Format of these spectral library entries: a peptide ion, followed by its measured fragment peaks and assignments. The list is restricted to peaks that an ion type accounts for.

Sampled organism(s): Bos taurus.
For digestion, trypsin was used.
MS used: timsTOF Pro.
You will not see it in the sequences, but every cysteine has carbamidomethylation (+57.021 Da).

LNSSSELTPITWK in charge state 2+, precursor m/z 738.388
<pre>
- 211.109 ... 7.75 <b2-NH3>
- 315.165 ... 16.48 <b3>
- 434.234 ... 36.11 <y3>
- 601.243 ... 12.92 <b6-NH3>
- 644.372 ... 100.00 <y5>
- 729.388 ... 13.43 <p-H2O²⁺>
- 729.877 ... 59.47 <p-NH3²⁺>
- 745.415 ... 59.08 <y6>
- 814.377 ... 30.83 <b8-H2O>
- 858.499 ... 64.79 <y7>
- 987.540 ... 25.32 <y8>
- 1074.575 ... 41.11 <y9>
- 1144.597 ... 10.85 <y10-NH3>
- 1161.629 ... 17.05 <y10>
- 1248.641 ... 50.63 <y11>
- 1475.764 ... 88.77 <p>
</pre>
Chance of being right: 99%